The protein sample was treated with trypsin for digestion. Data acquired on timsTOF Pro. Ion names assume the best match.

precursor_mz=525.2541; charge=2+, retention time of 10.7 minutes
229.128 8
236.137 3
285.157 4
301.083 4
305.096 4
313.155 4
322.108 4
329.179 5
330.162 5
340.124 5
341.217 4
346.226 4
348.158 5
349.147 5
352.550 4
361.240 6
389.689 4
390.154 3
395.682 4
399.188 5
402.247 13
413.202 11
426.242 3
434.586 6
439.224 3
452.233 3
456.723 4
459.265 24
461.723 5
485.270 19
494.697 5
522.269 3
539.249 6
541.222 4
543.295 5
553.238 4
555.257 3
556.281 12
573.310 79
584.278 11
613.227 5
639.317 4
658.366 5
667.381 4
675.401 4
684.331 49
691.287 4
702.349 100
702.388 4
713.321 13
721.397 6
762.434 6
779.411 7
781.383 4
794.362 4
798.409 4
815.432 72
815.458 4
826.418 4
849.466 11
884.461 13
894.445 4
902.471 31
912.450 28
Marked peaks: y4 = 402.247; y5 +G = 459.265; y6 +N = 573.310; y7 +E = 702.349; y8 +L = 815.432; y9 +S = 902.471; b3 +M[+15.9949]SL = 348.158; y2-NH3 = 229.128; y6-NH3 = 556.281; y7-H2O = 684.331; y8-NH3 = 798.409; y9-H2O = 884.461; b4-CH4SO = 413.202; int(GGVA) = 285.157
Top hit: M[+15.9949]SLENGGVAR - 0.99
Monoisotopic mass: 1048.4971 Da
Error: -3.3 ppm
Explained intensity: 60%
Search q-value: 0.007
Stretches of unproven order: G7-R10